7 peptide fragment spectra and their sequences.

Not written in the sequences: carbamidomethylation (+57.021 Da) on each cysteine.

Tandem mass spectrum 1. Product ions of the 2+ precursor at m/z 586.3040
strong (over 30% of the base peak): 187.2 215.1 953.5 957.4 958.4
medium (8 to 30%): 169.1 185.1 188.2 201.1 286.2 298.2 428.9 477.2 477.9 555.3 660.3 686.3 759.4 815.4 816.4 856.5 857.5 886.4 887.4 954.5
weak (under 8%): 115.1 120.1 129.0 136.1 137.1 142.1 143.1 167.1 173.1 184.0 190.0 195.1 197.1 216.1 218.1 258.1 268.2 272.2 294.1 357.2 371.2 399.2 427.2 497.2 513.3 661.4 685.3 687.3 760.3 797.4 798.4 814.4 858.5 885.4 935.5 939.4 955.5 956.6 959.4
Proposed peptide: TLAAEMQELR(+10.01)
Confidence in the match: almost certain, 99%
Chemical formula: C42[13C]6H84N10[15N]4O17S
Monoisotopic mass: 1170.5942 Da
Bonds covered: 8 of 9
Species: Homo sapiens
Neutral mass: 1170.593 Da
Identified fragments: {"y1": 185.1, "y2": 298.2, "y3": 427.2, "y4": 555.3, "y5": 686.3, "y6": 815.4, "y7": 886.4, "y8": 957.4, "b2": 215.1, "b3": 286.2, "b4": 357.2, "y1-H2O": 167.1, "y6-H2O": 797.4, "y8-H2O": 939.4, "b2-H2O": 197.1, "b3-H2O": 268.2, "a2": 187.2, "y5 isotope": 687.3, "y6 isotope": 816.4, "y7 isotope": 887.4, "y8 isotope": 958.4}

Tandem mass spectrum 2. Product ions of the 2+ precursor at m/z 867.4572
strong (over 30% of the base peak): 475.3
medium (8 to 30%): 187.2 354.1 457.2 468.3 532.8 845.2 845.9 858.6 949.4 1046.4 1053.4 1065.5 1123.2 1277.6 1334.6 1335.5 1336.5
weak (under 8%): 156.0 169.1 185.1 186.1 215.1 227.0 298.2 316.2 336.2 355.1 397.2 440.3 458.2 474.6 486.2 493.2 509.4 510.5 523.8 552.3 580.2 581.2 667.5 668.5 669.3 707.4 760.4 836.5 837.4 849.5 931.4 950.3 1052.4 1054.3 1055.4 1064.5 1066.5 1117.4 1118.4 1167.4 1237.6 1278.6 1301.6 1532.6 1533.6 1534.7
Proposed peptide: TITVALADGGR(+10.01)PDNTGR(+10.01)
Confidence in the match: almost certain, 99%
Chemical formula: C58[13C]12H120N16[15N]8O26
Monoisotopic mass: 1732.8971 Da
Bonds covered: 8 of 16
Species: Homo sapiens
Neutral mass: 1732.900 Da
Identified fragments: {"y1": 185.1, "y4": 457.2, "y6": 669.3, "y9": 949.4, "y9++": 475.3, "y10": 1064.5, "y10++": 532.8, "y15++": 760.4, "b2": 215.1, "b3": 316.2, "b5": 486.2, "b11": 1065.5, "b13": 1277.6, "y4-NH3": 440.3, "y9-H2O": 931.4, "y10-H2O": 1046.4, "y11-H2O": 1117.4, "y13-H2O": 1301.6, "b3-H2O": 298.2, "b4-H2O": 397.2, "b5-H2O": 468.3, "b6-H2O": 581.2, "a2": 187.2, "parent-H2O++": 858.6, "y9 isotope": 950.3, "b11 isotope": 1066.5, "b13 isotope": 1278.6}

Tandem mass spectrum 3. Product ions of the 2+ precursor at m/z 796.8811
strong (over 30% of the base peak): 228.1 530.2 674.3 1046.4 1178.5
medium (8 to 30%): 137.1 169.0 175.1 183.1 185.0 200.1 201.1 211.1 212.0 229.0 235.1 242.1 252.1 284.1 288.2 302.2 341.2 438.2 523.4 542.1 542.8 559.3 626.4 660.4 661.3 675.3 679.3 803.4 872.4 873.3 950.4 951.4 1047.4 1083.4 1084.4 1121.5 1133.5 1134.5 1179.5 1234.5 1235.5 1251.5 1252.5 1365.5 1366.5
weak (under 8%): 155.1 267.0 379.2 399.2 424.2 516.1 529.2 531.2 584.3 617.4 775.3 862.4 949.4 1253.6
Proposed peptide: VQMTSPSSTGSPMFK(+8.01)
Confidence in the match: almost certain, 99%
Chemical formula: C61[13C]6H109N15[15N]2O23S2
Monoisotopic mass: 1591.7466 Da
Bonds covered: 12 of 14
Species: Homo sapiens
Neutral mass: 1591.748 Da
Identified fragments: {"y1": 155.1, "y2": 302.2, "y4": 530.2, "y5": 617.4, "y6": 674.3, "y7": 775.3, "y8": 862.4, "y9": 949.4, "y10": 1046.4, "y11": 1133.5, "y12": 1234.5, "y13": 1365.5, "b2": 228.1, "y1-H2O": 137.1, "y2-H2O": 284.1, "y7-H2O++": 379.2, "b2-NH3": 211.1, "b3-H2O": 341.2, "b5-H2O": 529.2, "b6-H2O": 626.4, "a2": 200.1, "y4 isotope": 531.2, "y6 isotope": 675.3, "y10 isotope": 1047.4, "y11 isotope": 1134.5, "y12 isotope": 1235.5, "y13 isotope": 1366.5}

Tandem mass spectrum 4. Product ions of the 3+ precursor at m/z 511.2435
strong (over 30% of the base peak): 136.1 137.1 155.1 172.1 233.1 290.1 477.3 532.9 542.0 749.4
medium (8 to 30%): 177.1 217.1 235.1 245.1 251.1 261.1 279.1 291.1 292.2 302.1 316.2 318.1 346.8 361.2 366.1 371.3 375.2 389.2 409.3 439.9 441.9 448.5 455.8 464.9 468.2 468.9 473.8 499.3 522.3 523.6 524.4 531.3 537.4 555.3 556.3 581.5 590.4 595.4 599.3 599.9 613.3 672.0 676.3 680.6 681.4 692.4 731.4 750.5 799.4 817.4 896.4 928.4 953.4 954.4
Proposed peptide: GNYDEGFGHR(+10.01)PHK(+8.01)
Confidence in the match: almost certain, 99%
Chemical formula: C54[13C]12H92N16[15N]6O20
Monoisotopic mass: 1530.7083 Da
Bonds covered: 11 of 12
Species: Homo sapiens
Neutral mass: 1530.709 Da
Identified fragments: {"y1": 155.1, "y2": 292.2, "y3": 389.2, "y4": 555.3, "y5": 692.4, "y5++": 346.8, "y6": 749.4, "y6++": 375.2, "y7": 896.4, "y8": 953.4, "y8++": 477.3, "y9++": 542.0, "y10++": 599.3, "b2": 172.1, "b5++": 290.1, "y9-H2O++": 532.9, "b3-NH3": 318.1, "immonium Y": 136.1, "y4 isotope": 556.3, "y6 isotope": 750.5, "y8 isotope": 954.4}

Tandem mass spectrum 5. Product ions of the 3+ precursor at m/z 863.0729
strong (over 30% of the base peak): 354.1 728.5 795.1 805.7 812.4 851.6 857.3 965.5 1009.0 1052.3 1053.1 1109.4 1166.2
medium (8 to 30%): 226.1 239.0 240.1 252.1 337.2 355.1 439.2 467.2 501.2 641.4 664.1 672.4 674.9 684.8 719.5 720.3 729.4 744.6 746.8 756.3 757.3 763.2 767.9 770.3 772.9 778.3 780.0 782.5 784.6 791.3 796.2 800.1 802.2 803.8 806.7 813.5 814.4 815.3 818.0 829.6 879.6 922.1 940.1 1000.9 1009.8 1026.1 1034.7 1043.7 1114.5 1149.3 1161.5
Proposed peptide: QQNLSSSSNADQR(+10.01)PHDSHSFQAK(+8.01)
Confidence in the match: almost certain, 99%
Chemical formula: C92[13C]12H161N31[15N]6O40
Monoisotopic mass: 2586.1926 Da
Bonds covered: 12 of 22
Species: Homo sapiens
Neutral mass: 2586.197 Da
Identified fragments: {"y2": 226.1, "y3": 354.1, "y4": 501.2, "y7": 812.4, "y10": 1161.5, "y12++": 728.5, "y16++": 922.1, "y17++": 965.5, "y18++": 1009.0, "y19++": 1052.3, "y20++": 1109.4, "y21++": 1166.2, "y3-NH3": 337.2, "b2-H2O": 239.0, "b2-NH3": 240.1, "b4-NH3": 467.2, "b8-NH3": 815.3, "b11-H2O": 1114.5, "parent-H2O+++": 857.3, "y3 isotope": 355.1, "y7 isotope": 813.5}

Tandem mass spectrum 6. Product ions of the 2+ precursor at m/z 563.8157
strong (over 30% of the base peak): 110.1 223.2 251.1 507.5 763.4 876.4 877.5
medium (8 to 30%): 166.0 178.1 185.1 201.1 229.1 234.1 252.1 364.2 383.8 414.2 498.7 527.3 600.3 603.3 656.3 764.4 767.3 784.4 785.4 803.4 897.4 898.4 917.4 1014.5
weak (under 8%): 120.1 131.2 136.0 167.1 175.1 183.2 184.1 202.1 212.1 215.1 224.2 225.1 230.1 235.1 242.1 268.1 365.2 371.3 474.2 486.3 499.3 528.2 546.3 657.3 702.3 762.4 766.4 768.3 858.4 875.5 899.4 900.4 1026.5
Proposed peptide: LHLYNSLTR(+10.01)
Confidence in the match: almost certain, 99%
Chemical formula: C44[13C]6H81N11[15N]4O14
Monoisotopic mass: 1125.6170 Da
Bonds covered: 6 of 8
Species: Homo sapiens
Neutral mass: 1125.617 Da
Identified fragments: {"y1": 185.1, "y4": 486.3, "y5": 600.3, "y6": 763.4, "y7": 876.4, "y8++": 507.5, "b2": 251.1, "b3": 364.2, "b4": 527.3, "y2-H2O": 268.1, "y7-H2O": 858.4, "b2-NH3": 234.1, "a2": 223.2, "a4": 499.3, "immonium H": 110.1, "immonium Y": 136.0, "b3 isotope": 365.2, "b4 isotope": 528.2, "y6 isotope": 764.4, "y7 isotope": 877.5}

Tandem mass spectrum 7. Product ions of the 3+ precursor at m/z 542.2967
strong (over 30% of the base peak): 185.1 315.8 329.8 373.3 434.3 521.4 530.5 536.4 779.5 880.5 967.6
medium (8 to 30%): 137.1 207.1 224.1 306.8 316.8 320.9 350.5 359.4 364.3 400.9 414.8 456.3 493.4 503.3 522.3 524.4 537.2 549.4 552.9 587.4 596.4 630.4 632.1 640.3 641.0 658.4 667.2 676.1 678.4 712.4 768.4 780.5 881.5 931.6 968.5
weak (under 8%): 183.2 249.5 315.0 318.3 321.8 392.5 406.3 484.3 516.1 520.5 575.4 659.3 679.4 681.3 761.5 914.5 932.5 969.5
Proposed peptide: GR(+10.01)PISHSTTEDLK(+8.01)R(+10.01)
Confidence in the match: almost certain, 99%
Chemical formula: C48[13C]18H113N13[15N]10O23
Monoisotopic mass: 1623.8687 Da
Bonds covered: 8 of 13
Species: Homo sapiens
Neutral mass: 1623.868 Da
Identified fragments: {"y1": 185.1, "y4": 549.4, "y5": 678.4, "y6": 779.5, "y7": 880.5, "y8": 967.6, "y8++": 484.3, "y9++": 552.9, "b2": 224.1, "b5": 521.4, "b6": 658.4, "b6++": 329.8, "b7++": 373.3, "y6-H2O": 761.5, "b2-NH3": 207.1, "b5-H2O": 503.3, "b7-H2O++": 364.3, "b8-H2O++": 414.8, "a4": 406.3, "a5": 493.4, "a6": 630.4, "y3 or b4": 434.3, "b11-H2O++ or y10-H2O++": 587.4, "y10++ or b11++": 596.4, "parent-H2O+++": 536.4, "b6 isotope": 659.3, "y5 isotope": 679.4, "y6 isotope": 780.5, "y7 isotope": 881.5, "y8 isotope": 968.5}

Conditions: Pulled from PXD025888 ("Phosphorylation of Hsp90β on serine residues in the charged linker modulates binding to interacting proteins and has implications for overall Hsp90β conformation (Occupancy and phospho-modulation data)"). In terms of species, the sample is from Homo sapiens. The spectra were recorded on Orbitrap Fusion. MS2 resolution: low (0.5 m/z tolerance).